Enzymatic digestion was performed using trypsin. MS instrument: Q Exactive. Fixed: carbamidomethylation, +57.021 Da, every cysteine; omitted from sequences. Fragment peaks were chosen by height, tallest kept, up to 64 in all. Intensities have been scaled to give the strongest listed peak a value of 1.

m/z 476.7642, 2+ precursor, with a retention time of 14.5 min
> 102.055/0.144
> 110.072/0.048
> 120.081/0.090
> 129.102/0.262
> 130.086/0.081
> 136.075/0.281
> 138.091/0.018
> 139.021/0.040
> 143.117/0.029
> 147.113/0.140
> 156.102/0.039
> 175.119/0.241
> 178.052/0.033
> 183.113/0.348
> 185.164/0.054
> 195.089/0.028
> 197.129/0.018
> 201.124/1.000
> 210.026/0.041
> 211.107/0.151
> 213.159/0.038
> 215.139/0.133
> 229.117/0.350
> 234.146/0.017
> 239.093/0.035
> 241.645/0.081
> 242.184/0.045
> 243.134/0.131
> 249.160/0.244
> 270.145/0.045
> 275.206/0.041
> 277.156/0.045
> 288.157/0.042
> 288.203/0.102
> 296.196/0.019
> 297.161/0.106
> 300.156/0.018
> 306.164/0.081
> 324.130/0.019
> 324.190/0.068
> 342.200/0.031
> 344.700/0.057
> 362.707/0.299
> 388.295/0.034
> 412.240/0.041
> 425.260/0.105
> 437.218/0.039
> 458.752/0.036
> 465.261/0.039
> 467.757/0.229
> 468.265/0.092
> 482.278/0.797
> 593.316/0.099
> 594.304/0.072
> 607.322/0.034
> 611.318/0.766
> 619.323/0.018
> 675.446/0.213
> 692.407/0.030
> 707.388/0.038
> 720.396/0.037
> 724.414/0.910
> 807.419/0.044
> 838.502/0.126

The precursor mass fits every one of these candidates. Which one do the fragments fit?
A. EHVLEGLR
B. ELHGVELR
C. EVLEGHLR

Pick C, EVLEGHLR. The b and y ion matches total 3 for A, 5 for B and 12 for C.

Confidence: 0.99
Fragment ions: 175.119 y1 | 288.203 y2 | 425.260 y3 | 482.278 y4 | 241.645 y4++ | 611.318 y5 | 306.164 y5++ | 724.414 y6 | 362.707 y6++ | 412.240 y7++ | 229.117 b2 | 342.200 b3 | 465.261 y4-NH3 | 593.316 y5-H2O | 594.304 y5-NH3 | 297.161 y5-H2O++ | 707.388 y6-NH3 | 211.107 b2-H2O | 324.190 b3-H2O | 102.055 a1 | 201.124 a2 | 467.757 p-H2O++ | 185.164 int(VL-CO) | 213.159 int(VL) | 215.139 int(LE-CO) | 243.134 int(LE) | 300.156 int(LEG) | 324.130 int(EGH) | 110.072 H immonium